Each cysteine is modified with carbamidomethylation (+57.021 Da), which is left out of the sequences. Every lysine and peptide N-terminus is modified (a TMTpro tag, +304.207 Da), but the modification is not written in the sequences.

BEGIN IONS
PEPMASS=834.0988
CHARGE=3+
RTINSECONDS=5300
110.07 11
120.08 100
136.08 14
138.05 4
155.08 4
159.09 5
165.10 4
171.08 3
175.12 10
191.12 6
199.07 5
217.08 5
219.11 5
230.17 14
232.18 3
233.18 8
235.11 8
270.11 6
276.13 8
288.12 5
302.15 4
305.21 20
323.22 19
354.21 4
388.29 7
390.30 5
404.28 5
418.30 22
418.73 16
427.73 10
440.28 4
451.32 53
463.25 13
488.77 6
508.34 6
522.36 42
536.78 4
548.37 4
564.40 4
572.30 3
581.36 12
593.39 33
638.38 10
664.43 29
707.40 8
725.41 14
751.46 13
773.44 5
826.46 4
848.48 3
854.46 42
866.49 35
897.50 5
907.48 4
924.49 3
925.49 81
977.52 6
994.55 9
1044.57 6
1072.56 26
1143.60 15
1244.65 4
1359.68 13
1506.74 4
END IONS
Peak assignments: 451.32 = y1; 522.36 = y2; 593.39 = y3; 664.43 = y4; 751.46 = y5; 866.49 = y6; 994.55 = y7; 418.30 = b1; 581.36 = b2; 638.38 = b3; 725.41 = b4; 854.46 = b5; 925.49 = b6; 1072.56 = b7; 1143.60 = b8; 1244.65 = b9; 1359.68 = b10; 1506.74 = b11; 848.48 = y6-H2O; 977.52 = y7-NH3; 488.77 = y7-H2O²⁺; 707.40 = b4-H2O; 907.48 = b6-H2O; 390.30 = a1; 826.46 = a5; 897.50 = a6; 1044.57 = a7; 191.12 = AF-CO internal; 199.07 = SE-H2O internal; 217.08 = SE internal; 219.11 = AF internal; 270.11 = SEA-H2O internal; 276.13 = FQ internal; 288.12 = SEA internal; 120.08 = Imm-F; 136.08 = Imm-Y; 305.21 = intact tag
Proposed sequence: LYGSEAFATDFQDSAAAK
Posterior probability: 99%
Formula: C100[13C]14H172N22[15N]4O36
Calculated mass: 2499.2779 Da
Error: -1.3 ppm
Matched intensity: 78%
Measured neutral mass: 2499.275 Da

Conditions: The sample was taken from Homo sapiens. Digested with trypsin. Instrument and fragmentation method: Orbitrap Exploris 480, HCD.